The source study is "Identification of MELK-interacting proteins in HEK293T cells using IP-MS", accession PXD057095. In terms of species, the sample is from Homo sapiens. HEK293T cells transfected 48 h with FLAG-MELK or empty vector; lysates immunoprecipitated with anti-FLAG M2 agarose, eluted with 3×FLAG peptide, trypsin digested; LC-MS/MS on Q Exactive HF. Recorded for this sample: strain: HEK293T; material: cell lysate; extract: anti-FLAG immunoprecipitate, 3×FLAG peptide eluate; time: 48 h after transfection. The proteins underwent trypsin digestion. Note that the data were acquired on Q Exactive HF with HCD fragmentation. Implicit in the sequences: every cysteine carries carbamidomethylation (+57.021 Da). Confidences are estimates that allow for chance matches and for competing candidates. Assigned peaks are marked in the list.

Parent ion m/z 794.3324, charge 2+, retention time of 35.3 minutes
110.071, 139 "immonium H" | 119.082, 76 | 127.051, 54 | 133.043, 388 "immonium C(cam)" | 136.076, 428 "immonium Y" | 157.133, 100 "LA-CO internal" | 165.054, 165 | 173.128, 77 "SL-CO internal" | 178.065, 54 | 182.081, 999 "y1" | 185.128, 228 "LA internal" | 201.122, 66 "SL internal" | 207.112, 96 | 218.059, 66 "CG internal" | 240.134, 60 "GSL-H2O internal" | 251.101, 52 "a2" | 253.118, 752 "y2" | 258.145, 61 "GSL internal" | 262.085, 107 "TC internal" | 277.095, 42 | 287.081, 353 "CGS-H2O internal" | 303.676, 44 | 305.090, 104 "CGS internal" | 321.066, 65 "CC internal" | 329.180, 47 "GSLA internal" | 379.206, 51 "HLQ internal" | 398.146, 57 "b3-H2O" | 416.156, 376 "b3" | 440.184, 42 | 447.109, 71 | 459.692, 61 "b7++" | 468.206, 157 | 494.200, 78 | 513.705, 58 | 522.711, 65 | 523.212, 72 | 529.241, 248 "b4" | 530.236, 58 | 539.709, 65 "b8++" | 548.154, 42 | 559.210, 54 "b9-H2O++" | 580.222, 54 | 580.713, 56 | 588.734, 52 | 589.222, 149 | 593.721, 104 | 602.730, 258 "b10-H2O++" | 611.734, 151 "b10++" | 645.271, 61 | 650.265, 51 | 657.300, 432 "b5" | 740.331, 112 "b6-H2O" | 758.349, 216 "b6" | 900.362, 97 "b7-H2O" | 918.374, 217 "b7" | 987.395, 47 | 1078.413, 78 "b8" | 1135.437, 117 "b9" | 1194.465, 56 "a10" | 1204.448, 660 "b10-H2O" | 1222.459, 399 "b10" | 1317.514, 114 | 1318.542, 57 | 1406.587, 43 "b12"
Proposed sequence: DYHLQTCCGSLAY
Est. probability: 99%
Runners-up: n/a
PTMs: only the fixed ones
Calculated mass: 1586.6494 Da
Mass error: +0.6 ppm
Intensity explained: 80%
Bond coverage: 10 of 12
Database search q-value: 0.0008
Species: Homo sapiens
Measured neutral mass: 1586.650 Da